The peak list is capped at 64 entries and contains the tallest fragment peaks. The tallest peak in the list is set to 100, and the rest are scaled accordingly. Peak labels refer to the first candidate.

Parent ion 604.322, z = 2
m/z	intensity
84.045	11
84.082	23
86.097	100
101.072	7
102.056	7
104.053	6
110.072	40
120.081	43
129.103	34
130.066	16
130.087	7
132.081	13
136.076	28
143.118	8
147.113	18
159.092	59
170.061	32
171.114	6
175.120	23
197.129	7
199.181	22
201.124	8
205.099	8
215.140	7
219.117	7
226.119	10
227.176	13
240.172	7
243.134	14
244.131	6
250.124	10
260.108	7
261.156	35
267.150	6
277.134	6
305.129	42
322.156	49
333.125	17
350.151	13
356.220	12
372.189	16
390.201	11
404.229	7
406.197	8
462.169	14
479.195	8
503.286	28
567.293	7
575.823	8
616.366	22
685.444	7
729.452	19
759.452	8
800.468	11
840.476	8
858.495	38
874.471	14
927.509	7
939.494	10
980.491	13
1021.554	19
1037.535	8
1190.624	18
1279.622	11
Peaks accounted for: y1 +K at 147.113, y2 +N at 261.156, y3 +E at 390.201, y4 +I at 503.286, y5 +I at 616.366, y6 +L at 729.452, y7 +E at 858.495, y8 +Y at 1021.554, b2 +WY at 350.151, b3 +E at 479.195, y1-H2O at 129.103, y1-NH3 at 130.087, y2-NH3 at 244.131, y3-H2O at 372.189, y6-H2O(2+) at 356.220, y7-H2O at 840.476, a2 at 322.156, int LI-CO at 199.181, int EL-CO at 215.140, int LI at 227.176, int EL at 243.134, int YEL at 406.197, immonium E-H2O at 84.045, immonium K-NH3 at 84.082, immonium L/I at 86.097, immonium E at 102.056, immonium Y at 136.076, immonium W at 159.092
Proposed sequence: WYELIIENK
Conf.: secure, 99%
Other contenders: nothing close
Modifications: none
Matched intensity: 57%
Cleavages seen: 8 of 8
Stretches of unproven order: none

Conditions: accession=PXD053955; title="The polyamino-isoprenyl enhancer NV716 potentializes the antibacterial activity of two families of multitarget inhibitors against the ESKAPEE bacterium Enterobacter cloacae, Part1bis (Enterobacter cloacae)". Taxonomy: Enterobacter cloacae. The sample: strain: ATCC 23355; material: cell lysate; extract: streptavidin enrichment of click-labelled proteins. Digest: trypsin. Measurements were performed with Q Exactive Plus as the instrument. Multiply charged fragments may be listed at their singly charged m/z, since the data were charge-deconvoluted.